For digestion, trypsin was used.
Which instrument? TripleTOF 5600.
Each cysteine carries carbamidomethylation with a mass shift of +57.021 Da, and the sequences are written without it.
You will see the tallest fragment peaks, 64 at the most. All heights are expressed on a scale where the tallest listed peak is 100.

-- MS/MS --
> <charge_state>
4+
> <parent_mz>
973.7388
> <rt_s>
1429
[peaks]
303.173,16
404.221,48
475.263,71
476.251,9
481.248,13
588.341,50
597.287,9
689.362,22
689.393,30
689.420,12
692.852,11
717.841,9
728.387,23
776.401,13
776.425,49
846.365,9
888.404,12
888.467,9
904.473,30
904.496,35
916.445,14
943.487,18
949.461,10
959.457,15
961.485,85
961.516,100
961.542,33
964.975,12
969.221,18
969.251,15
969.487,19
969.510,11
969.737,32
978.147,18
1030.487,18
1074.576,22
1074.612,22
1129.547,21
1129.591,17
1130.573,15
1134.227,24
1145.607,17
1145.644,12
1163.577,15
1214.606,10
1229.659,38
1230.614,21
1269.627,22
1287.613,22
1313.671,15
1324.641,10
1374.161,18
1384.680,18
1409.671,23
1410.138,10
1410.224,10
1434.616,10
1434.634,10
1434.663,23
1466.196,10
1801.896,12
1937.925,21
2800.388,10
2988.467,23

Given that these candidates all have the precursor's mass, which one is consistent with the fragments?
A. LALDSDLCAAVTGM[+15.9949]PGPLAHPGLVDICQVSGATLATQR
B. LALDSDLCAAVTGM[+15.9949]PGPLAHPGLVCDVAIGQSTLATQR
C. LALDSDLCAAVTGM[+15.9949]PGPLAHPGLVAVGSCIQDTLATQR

Select B (LALDSDLCAAVTGM[+15.9949]PGPLAHPGLVCDVAIGQSTLATQR). Number of matched b and y ions: 17 for A, 26 for B and 15 for C.

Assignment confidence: 99%
Ion assignments: y2 (303.17), y3 (404.22), y4 (475.26), y9²⁺ (481.25), y5 (588.34), b6-H2O (597.29), y6 (689.39), b7 (728.39), y7 (776.43), b8 (888.40), y8 (904.50), y18²⁺ (943.49), b9 (959.46), y9 (961.52), precursor-H2O⁴⁺ (969.25), precursor-NH3⁴⁺ (969.49), precursor-H2O⁴⁺+i (969.51), precursor-NH3⁴⁺+i (969.74), b10 (1030.49), y10 (1074.58), b11 (1129.55), y11 (1145.64), y24²⁺ (1229.66), b12 (1230.61), b13-H2O (1269.63), b13 (1287.61), b26²⁺ (1324.64), b27²⁺ (1374.16), b28²⁺ (1409.67), b14 (1434.66), b29²⁺ (1466.20), b28-H2O (2800.39), b30 (2988.47)